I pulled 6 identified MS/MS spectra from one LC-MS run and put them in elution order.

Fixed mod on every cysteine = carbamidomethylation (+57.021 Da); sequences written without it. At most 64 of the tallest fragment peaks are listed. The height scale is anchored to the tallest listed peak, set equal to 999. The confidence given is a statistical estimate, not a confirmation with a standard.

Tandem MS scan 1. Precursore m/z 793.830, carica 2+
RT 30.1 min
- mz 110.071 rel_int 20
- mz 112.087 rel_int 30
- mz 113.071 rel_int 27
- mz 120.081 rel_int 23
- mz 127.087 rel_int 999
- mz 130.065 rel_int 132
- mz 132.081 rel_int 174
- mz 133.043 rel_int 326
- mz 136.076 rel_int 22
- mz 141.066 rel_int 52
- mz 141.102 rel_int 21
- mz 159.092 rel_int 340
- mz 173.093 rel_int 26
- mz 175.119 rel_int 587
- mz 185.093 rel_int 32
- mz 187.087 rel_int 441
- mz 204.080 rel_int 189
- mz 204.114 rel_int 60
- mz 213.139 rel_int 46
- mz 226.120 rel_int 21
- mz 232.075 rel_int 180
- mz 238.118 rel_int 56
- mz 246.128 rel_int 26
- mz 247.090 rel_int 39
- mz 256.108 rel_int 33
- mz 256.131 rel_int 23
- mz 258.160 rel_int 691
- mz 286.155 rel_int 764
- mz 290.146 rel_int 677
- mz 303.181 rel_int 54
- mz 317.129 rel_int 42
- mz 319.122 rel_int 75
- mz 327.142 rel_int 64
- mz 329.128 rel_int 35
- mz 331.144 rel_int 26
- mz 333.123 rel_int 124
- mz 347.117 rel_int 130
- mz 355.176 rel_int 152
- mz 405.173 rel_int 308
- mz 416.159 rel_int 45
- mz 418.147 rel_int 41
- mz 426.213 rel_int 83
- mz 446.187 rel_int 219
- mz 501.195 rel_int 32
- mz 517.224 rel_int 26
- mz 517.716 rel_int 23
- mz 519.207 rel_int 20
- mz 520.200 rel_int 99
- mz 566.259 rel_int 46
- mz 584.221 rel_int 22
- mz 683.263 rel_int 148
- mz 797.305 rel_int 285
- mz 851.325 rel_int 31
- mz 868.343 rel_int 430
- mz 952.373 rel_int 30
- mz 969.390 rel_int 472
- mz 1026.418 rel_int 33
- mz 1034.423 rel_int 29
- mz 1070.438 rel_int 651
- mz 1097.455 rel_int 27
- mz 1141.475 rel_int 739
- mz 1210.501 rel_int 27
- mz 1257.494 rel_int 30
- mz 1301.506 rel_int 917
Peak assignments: [(175.119, "y1 +R"), (290.146, "y2 +D"), (405.173, "y3 +D"), (520.200, "y4 +D"), (683.263, "y5 +Y"), (797.305, "y6 +N"), (868.343, "y7 +A"), (969.390, "y8 +T"), (1070.438, "y9 +T"), (1141.475, "y10 +A"), (1301.506, "y11 +C"), (286.155, "b2 +VW"), (446.187, "b3 +C"), (517.224, "b4 +A"), (851.325, "y7-NH3"), (952.373, "y8-NH3"), (258.160, "a2"), (173.093, "internal-AT"), (204.080, "internal-CA-CO"), (232.075, "internal-CA"), (319.122, "internal-WC-CO"), (333.123, "internal-CAT"), (347.117, "internal-WC"), (112.087, "imm R-NH3"), (133.043, "imm C(cam)"), (136.076, "imm Y"), (159.092, "imm W")]
Top hit: VWCATTANYDDDR (confidence 99%)
Monoisotopic mass: 1585.6467 Da
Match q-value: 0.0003

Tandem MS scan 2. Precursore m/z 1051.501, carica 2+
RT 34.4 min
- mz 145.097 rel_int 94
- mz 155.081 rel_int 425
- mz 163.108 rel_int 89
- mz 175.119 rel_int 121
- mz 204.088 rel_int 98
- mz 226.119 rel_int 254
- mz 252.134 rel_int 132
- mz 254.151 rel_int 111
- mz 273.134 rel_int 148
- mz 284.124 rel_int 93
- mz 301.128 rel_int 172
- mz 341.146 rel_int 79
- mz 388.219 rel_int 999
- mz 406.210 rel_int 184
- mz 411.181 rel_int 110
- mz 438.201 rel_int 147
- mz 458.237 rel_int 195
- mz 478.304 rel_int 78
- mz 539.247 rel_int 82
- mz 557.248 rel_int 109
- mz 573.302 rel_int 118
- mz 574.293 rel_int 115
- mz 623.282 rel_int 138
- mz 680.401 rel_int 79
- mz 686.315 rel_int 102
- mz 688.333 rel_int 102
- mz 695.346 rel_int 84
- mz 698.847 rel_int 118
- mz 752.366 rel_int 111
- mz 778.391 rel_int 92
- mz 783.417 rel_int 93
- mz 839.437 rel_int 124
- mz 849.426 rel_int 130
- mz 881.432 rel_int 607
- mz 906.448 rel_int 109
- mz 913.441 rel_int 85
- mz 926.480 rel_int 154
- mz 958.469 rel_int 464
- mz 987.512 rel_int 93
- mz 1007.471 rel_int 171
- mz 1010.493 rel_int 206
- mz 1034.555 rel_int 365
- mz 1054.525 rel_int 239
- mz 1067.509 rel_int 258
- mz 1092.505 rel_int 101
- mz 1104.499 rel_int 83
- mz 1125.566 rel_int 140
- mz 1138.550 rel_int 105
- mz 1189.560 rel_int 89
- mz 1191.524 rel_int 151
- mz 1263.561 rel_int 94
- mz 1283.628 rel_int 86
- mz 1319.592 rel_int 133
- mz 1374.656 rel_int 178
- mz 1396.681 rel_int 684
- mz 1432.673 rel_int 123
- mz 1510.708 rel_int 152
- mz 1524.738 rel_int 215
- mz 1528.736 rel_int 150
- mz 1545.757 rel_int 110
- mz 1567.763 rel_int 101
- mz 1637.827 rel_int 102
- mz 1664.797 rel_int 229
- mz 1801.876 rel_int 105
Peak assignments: [(175.119, "y1 +R"), (1104.499, "y10"), (1191.524, "y11 +S"), (1319.592, "y12 +Q"), (1432.673, "y13 +L"), (1545.757, "y14 +L"), (1801.876, "y16 +QQ"), (301.128, "b2 +HY"), (557.248, "b4 +QQ"), (783.417, "b6 +LL"), (1528.736, "y14-NH3"), (411.181, "b3-H2O"), (273.134, "a2")]
Top hit: HYQQLLQSAEQGAQEESR (confidence 90%)
Monoisotopic mass: 2100.9825 Da
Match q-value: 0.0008

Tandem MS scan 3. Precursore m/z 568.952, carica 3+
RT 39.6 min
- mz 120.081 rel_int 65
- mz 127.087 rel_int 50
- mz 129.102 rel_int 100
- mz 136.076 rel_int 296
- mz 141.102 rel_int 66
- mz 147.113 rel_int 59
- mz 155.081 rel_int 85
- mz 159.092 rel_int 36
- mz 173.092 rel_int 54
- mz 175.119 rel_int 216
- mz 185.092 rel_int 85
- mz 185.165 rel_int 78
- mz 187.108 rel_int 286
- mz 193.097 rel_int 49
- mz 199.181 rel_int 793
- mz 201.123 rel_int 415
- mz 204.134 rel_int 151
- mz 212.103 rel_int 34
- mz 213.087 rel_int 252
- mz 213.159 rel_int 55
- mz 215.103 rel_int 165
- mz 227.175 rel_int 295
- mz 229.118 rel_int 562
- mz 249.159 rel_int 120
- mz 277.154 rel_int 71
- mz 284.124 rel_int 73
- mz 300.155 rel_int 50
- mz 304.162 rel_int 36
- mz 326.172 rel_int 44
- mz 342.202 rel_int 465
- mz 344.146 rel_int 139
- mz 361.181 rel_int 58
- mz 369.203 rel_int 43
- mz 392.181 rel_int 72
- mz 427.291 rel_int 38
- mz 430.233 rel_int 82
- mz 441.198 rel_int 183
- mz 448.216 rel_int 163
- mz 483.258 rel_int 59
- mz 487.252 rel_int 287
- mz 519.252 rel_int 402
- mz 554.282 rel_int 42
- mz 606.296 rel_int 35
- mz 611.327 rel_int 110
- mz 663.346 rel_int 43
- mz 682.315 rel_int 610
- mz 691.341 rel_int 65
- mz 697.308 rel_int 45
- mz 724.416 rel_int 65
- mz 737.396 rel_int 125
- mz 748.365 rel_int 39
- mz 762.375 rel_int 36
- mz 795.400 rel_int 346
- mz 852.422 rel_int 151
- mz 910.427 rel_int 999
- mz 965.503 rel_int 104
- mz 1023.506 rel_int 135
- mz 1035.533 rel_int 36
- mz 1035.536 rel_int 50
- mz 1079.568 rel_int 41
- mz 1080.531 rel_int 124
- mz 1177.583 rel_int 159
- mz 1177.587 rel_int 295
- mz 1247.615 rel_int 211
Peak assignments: [(147.113, "y1 +K"), (204.134, "y2 +G"), (430.233, "y4 +PE"), (487.252, "y5 +G"), (737.396, "y7 +IH"), (369.203, "y7++"), (852.422, "y8 +D"), (965.503, "y9 +I"), (483.258, "y9++"), (1080.531, "y10 +D"), (1177.583, "y11 +P"), (229.118, "b2 +ID"), (129.102, "y1-H2O"), (187.108, "y2-NH3"), (606.296, "y6-H2O"), (201.123, "a2"), (284.124, "internal-APD"), (300.155, "internal-VEA"), (326.172, "internal-PDI"), (344.146, "internal-DVE"), (441.198, "internal-PDID"), (554.282, "internal-PDIDI"), (691.341, "internal-PDIDIH")]
Top hit: IDVEAPDIDIHGPEGK (confidence 99%)
Monoisotopic mass: 1703.8366 Da
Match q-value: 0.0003
Likely interfering peptide: LLDLYASGER, charge 2, m/z 568.80; its peaks: y1 175.119, b2 227.175, y2 304.162, b3 342.202, y3 361.181, y4 448.216, y5 519.252, y6 682.315, y7 795.400, y8 910.427, y9 1023.506

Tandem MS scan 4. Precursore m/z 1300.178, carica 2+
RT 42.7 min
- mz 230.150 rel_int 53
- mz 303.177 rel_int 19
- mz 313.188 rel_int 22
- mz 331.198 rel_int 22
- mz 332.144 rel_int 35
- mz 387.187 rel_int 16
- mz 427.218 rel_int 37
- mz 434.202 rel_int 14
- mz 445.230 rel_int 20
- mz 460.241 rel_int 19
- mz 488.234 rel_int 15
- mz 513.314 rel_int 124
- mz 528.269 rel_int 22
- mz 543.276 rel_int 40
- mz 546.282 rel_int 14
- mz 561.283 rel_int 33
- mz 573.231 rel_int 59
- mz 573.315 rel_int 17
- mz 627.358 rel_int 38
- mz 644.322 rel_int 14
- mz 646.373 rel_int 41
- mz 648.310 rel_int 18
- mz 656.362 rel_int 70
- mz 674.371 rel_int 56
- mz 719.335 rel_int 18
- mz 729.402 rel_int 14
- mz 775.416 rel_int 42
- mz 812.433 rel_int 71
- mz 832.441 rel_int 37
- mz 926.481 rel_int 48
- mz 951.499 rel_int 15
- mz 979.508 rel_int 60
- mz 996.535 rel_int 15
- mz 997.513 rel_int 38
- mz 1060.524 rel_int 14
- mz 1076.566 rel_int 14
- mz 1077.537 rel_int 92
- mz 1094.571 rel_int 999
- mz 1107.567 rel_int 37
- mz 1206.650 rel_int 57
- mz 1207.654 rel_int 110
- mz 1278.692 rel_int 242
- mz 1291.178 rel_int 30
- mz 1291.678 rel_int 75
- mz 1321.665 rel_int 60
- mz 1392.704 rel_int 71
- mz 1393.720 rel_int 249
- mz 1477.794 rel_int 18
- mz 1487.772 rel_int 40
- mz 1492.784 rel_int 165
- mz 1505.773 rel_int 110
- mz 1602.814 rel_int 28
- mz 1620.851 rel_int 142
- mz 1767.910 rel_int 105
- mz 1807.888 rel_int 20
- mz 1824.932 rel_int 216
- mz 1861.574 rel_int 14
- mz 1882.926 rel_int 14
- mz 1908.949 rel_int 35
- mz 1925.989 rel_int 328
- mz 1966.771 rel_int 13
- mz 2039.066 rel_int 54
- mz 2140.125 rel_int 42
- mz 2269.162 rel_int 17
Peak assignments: [(303.177, "y2 +QR"), (513.314, "y4 +PI"), (627.358, "y5 +N"), (812.433, "y7 +GQ"), (926.481, "y8 +N"), (997.513, "y9 +A"), (1094.571, "y10 +P"), (1207.654, "y11 +I"), (1278.692, "y12 +A"), (1393.720, "y13 +D"), (1492.784, "y14 +V"), (1620.851, "y15 +Q"), (1767.910, "y16 +F"), (1824.932, "y17 +G"), (1925.989, "y18 +T"), (2039.066, "y19 +I"), (2140.125, "y20 +T"), (2269.162, "y21 +E"), (230.150, "b2 +TK"), (331.198, "b3 +T"), (460.241, "b4 +E"), (561.283, "b5 +T"), (674.371, "b6 +I"), (775.416, "b7 +T"), (832.441, "b8 +G"), (979.508, "b9 +F"), (1107.567, "b10 +Q"), (1321.665, "b12 +VD"), (1392.704, "b13 +A"), (1505.773, "b14 +I"), (1077.537, "y10-NH3"), (1908.949, "y18-NH3"), (313.188, "b3-H2O"), (543.276, "b5-H2O"), (656.362, "b6-H2O"), (1487.772, "b14-H2O"), (646.373, "a6"), (1477.794, "a14"), (1291.178, "precursor-H2O++"), (1291.678, "precursor-NH3++"), (332.144, "internal-TET"), (434.202, "internal-TGFQ"), (445.230, "internal-TETI")]
Top hit: TKTETITGFQVDAIPANGQNPIQR (confidence 99%)
Monoisotopic mass: 2598.3402 Da
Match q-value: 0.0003

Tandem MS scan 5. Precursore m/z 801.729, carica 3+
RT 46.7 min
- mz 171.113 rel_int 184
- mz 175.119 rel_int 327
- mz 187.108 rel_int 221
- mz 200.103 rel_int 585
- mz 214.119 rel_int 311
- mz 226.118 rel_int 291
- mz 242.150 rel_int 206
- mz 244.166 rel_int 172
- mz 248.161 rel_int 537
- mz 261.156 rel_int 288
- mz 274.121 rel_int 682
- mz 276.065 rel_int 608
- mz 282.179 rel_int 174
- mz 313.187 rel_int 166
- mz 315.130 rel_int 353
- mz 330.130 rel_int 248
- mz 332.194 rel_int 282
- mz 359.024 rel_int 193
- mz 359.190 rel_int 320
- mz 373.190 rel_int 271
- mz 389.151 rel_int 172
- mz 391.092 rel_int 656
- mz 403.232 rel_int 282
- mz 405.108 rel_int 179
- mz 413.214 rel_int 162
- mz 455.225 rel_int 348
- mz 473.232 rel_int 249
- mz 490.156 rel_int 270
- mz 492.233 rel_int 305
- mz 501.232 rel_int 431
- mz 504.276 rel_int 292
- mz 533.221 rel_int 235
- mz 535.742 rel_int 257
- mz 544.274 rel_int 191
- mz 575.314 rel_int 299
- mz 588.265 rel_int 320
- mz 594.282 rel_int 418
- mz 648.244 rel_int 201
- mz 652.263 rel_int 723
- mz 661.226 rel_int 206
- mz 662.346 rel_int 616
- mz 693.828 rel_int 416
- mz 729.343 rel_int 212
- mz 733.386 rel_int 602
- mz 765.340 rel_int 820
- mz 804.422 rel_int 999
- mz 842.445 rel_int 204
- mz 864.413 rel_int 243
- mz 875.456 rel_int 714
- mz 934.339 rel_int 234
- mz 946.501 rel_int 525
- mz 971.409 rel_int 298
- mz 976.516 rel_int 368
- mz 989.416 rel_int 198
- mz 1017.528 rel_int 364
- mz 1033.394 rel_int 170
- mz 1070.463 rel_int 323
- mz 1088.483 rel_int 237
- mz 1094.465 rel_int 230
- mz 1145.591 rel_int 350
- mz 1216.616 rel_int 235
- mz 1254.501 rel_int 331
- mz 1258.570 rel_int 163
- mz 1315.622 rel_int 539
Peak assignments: [(261.156, "y2 +NK"), (332.194, "y3 +A"), (403.232, "y4 +A"), (504.276, "y5 +T"), (575.314, "y6 +A"), (662.346, "y7 +S"), (733.386, "y8 +A"), (804.422, "y9 +A"), (875.456, "y10 +A"), (946.501, "y11 +A"), (1017.528, "y12 +A"), (1145.591, "y14 +GA"), (1216.616, "y15 +A"), (200.103, "b2 +AQ"), (315.130, "b3 +D"), (501.232, "b5 +SV"), (588.265, "b6 +S"), (989.416, "b11"), (1088.483, "b12 +V"), (1315.622, "b15 +VAG"), (971.409, "b11-H2O"), (1070.463, "b12-H2O"), (171.113, "internal-VA"), (187.108, "internal-SV"), (214.119, "internal-AAA")]
Top hit: AQDSVSAGGESVVAGAAAAAASATAANK (confidence 99%)
Monoisotopic mass: 2402.1674 Da
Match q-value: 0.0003

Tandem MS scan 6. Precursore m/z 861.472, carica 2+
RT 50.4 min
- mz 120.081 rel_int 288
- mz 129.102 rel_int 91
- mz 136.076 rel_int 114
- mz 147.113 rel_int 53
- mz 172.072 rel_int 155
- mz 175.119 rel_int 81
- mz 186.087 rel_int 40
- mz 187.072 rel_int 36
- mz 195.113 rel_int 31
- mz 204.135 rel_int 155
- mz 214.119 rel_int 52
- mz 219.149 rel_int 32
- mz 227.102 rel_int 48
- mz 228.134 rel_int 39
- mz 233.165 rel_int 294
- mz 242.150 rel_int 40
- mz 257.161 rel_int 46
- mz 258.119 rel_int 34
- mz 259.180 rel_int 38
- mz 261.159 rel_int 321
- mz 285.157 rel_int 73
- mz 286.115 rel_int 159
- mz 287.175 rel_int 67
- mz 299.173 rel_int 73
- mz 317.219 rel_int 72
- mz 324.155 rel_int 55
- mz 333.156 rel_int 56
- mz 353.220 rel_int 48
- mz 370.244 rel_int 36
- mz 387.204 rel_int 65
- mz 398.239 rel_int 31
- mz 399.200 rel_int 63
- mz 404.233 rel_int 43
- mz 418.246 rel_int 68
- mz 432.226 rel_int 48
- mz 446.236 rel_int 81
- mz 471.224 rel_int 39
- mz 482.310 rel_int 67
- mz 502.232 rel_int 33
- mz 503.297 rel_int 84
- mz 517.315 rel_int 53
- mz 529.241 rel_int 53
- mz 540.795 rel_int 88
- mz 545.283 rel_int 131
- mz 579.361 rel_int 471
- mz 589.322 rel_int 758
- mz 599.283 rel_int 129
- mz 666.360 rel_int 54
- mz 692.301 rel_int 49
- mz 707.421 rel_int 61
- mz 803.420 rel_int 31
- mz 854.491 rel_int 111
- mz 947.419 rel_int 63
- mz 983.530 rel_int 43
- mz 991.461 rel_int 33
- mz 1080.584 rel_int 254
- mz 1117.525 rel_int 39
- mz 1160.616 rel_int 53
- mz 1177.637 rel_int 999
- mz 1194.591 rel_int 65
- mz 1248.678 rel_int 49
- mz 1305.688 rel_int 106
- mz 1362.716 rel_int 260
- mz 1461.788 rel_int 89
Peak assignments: [(175.119, "y1 +R"), (482.310, "y4 +PPL"), (579.361, "y5 +P"), (707.421, "y6 +Q"), (854.491, "y7 +F"), (983.530, "y8 +E"), (1080.584, "y9 +P"), (540.795, "y9++"), (1177.637, "y10 +P"), (589.322, "y10++"), (1248.678, "y11 +A"), (1305.688, "y12 +G"), (1362.716, "y13 +G"), (1461.788, "y14 +V"), (261.159, "b2 +LF"), (1160.616, "y10-NH3"), (233.165, "a2"), (186.087, "internal-GGA"), (195.113, "internal-PP"), (214.119, "internal-VGG"), (227.102, "internal-PE"), (285.157, "internal-VGGA"), (324.155, "internal-PPE"), (471.224, "internal-PPEF"), (502.232, "internal-PEFQ"), (599.283, "internal-PPEFQ"), (120.081, "imm F")]
Top hit: LFVGGAPPEFQPPPLR (confidence 99%)
Monoisotopic mass: 1720.9301 Da
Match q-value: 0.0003
Likely interfering peptide: NGNLQYDLHYWLGK, charge 2, m/z 860.93; its peaks: y1 147.113, b2 172.072, y2 204.135, b3 286.115, y3 317.219, b4 399.200, y4 503.297, y5 666.360, y6 803.420, y9 1194.591

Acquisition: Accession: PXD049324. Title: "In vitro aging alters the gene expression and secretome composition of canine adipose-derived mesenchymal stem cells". Organism: Canis lupus familiaris. The study asks how in vitro aging (serial passaging) of canine adipose-derived mesenchymal stem cells changes their gene expression and secretome. Conditioned serum-free medium was collected from cells of six donors at passages 3 and 6 and analysed by LC-MS/MS proteomics. Experimental condition: strain: adipose-derived mesenchymal stem cells; material: secretome (conditioned culture medium); health: healthy donor; medium: serum-free DMEM low glucose, 48 h; extract: TCA/deoxycholate protein precipitation, trypsin digest. The digesting enzyme was trypsin. The peptides were measured on Q Exactive Plus.